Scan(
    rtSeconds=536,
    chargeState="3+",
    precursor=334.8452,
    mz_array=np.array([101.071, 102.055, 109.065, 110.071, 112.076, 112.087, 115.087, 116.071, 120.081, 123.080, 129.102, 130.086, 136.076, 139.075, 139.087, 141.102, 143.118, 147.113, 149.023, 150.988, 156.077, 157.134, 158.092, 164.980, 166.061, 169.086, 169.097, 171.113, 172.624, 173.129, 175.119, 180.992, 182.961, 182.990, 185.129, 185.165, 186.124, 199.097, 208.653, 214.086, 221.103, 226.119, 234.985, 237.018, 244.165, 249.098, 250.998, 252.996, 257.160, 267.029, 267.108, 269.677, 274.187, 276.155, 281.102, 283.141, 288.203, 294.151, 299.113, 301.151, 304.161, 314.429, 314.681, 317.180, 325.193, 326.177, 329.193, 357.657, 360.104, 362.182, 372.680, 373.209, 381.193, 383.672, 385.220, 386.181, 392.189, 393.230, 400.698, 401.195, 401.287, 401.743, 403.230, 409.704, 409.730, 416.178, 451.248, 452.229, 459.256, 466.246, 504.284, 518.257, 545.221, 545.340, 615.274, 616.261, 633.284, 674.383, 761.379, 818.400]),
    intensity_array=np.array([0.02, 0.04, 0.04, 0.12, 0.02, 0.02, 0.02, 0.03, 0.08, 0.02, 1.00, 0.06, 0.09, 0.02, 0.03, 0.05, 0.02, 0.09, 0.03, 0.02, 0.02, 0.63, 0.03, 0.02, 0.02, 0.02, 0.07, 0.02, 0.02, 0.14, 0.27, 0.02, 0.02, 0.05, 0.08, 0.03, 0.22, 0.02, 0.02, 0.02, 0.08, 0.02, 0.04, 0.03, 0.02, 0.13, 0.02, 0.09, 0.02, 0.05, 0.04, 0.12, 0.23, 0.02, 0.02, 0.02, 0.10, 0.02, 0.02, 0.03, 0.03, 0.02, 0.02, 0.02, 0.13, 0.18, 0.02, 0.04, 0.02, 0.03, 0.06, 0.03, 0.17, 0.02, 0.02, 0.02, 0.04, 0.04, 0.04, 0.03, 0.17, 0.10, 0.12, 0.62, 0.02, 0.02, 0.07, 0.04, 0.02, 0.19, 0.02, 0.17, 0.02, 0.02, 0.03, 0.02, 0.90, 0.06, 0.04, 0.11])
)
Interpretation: ALGKDDEVR (very strong)
Modifications: none; Cleavages seen: 8 of 8; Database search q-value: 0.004; Measured neutral mass: 1001.514 Da; Stretches of unproven order: none
Labelled peaks: y1 175.119 | y2 274.187 | y3 403.230 | y4 518.257 | y5 633.284 | y6 761.379 | y6^2+ 381.193 | y7 818.400 | y7^2+ 409.704 | y8^2+ 466.246 | b2 185.129 | y1-NH3 158.092 | y2-NH3 257.160 | y3-H2O 385.220 | y5-H2O 615.274 | y5-NH3 616.261 | y6-NH3^2+ 372.680 | y7-H2O^2+ 400.698 | y7-NH3^2+ 401.195 | a2 157.134 | internal LG-CO 143.118 | internal LG 171.113 | internal GK 186.124 | internal GKD 301.151 | internal DDE 360.104 | internal GKDD 416.178 | imm E 102.055 | imm R-NH3 112.087

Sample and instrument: Proteins were cut into peptides with trypsin. Fragment spectra were generated by HCD and measured on Orbitrap Exploris 480.